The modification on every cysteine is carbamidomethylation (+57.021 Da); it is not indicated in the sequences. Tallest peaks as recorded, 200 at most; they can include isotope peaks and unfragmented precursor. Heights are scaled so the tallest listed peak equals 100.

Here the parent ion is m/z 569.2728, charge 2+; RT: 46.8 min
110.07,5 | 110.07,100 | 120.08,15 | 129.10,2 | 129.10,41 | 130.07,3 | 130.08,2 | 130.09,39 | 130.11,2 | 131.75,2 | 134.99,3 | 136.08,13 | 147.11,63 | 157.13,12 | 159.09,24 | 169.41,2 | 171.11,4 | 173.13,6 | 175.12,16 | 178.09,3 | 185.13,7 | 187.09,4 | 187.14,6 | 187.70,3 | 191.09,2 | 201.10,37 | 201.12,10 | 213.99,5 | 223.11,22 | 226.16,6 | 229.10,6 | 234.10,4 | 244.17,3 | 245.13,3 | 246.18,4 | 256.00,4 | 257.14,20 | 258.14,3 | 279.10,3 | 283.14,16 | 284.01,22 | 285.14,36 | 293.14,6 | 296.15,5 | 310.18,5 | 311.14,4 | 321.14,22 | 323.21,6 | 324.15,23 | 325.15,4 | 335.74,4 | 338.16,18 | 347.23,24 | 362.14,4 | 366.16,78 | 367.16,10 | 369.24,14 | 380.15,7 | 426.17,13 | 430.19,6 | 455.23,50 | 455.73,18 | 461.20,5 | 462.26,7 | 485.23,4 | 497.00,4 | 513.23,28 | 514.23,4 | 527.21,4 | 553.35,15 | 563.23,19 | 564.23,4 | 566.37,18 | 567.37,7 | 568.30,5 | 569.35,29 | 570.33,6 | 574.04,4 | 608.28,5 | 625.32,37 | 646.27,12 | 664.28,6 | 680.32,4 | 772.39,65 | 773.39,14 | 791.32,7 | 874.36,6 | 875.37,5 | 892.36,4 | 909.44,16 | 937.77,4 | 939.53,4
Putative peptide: (ac)-WHFYDTVK
Probability: 0.99
Modifications: acetylation on the N-terminus | Calculated mass: 1136.5291 Da | From protein: Succinate dehydrogenase [ubiquinone] flavoprotein subunit, mitochondrial (SDHA, P31040) | Species: Homo sapiens | Order taken from the database: none
Peak identities:
110.07: Imm-H
120.08: Imm-F
129.10: y1-H2O
130.09: y1-NH3
136.08: Imm-Y
147.11: y1
159.09: Imm-W
173.13: internal-TV-CO
201.10: a1
201.12: internal-TV
229.10: b1
246.18: y2
257.14: internal-HF-CO
258.14: internal-HF-CO iso1
279.10: internal-YD
283.14: internal-FY-CO
285.14: internal-HF
311.14: internal-FY
338.16: a2
347.23: y3
362.14: internal-YDT-H2O
366.16: b2
367.16: b2 iso1
380.15: internal-YDT
426.17: internal-FYD
455.23: y7++
455.73: y7++ iso1
462.26: y4
485.23: a3
513.23: b3
514.23: b3 iso1
527.21: internal-FYDT
563.23: internal-HFYD
564.23: internal-HFYD iso1
625.32: y5
772.39: y6
773.39: y6 iso1
791.32: b5
874.36: b6-H2O
875.37: b6-H2O iso1
892.36: b6
909.44: y7

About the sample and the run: Material from Homo sapiens was analysed. Protein cleavage by trypsin. Dissociation method: HCD.